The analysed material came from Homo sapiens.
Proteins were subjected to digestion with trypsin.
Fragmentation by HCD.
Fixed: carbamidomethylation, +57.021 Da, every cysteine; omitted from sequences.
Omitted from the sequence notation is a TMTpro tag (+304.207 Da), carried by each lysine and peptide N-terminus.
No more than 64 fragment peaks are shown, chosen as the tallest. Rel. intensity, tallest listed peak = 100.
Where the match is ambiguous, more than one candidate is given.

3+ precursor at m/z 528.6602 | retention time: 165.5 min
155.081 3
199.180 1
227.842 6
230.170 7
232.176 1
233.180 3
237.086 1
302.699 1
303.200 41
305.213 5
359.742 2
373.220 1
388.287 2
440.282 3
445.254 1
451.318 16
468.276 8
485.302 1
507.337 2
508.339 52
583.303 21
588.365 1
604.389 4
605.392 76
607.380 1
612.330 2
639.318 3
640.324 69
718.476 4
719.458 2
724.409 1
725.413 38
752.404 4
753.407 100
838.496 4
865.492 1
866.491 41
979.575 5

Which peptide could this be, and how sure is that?
YDGIILPGK
Reliability: high

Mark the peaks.
b(4)+ (753.407), y(3)+ (605.392), b(3)+ (640.324), y(2)+ (508.339), b(5)+ (866.491), y(3)++ (303.200), a(4)+ (725.413), b(2)+ (583.303), y(1)+ (451.318), b(1)+ (468.276), b(6)+ (979.575), whole tag (305.213), a(5)+ (838.496), y(4)+ (718.476), a(1)+ (440.282), internal PG (155.081), a(3)+ (612.330), y(4)++ (359.742), y(3)-NH3+ (588.365)

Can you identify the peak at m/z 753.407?
m/z 753.407 = b(4)+; the first 4 residues (YDGI), charge 1+.

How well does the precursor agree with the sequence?
Calculated m/z 528.6599 implies an error of +0.5 ppm.

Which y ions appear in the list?
y1, y2, y3 and y4.

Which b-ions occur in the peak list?
b1, b2, b3, b4, b5 and b6.